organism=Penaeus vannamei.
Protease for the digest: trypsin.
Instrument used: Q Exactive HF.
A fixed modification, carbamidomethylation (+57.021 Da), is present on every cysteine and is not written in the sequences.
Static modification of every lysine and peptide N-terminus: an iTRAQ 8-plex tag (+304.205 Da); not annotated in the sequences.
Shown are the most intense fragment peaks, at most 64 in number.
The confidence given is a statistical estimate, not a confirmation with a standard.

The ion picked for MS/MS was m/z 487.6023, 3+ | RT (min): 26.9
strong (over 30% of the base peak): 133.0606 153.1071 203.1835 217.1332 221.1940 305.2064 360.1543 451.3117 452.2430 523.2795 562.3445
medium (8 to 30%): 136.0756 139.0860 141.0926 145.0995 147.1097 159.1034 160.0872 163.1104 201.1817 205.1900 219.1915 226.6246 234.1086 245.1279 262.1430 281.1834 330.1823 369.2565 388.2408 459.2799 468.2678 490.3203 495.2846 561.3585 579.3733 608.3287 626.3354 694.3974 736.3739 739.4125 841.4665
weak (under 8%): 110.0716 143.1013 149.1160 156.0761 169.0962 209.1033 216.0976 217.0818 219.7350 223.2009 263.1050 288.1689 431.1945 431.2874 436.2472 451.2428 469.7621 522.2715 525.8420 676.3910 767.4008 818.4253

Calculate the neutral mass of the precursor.
1459.785 Da, from (m/z − 1.00728) × 3.

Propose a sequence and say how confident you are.
M[+15.9949]APFDQK (prob. 99%)

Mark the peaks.
451.3117	y1+
579.3733	y2+
694.3974	y3+
841.4665	y4+
469.7621	y5++
452.2430	b1+
523.2795	b2+
767.4008	b4+
561.3585	y2-H2O+
562.3445	y2-NH3+
676.3910	y3-H2O+
459.2799	b2-CH4SO+
818.4253	b5-CH4SO+
495.2846	a2+
360.1543	int(PFD)

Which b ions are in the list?
b1, b2 and b4.

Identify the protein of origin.
Beta-1,3-glucan binding protein (C7M84_006199, A0A423TFV7), residues 315 to 321; number of other genes with the same peptide: 4.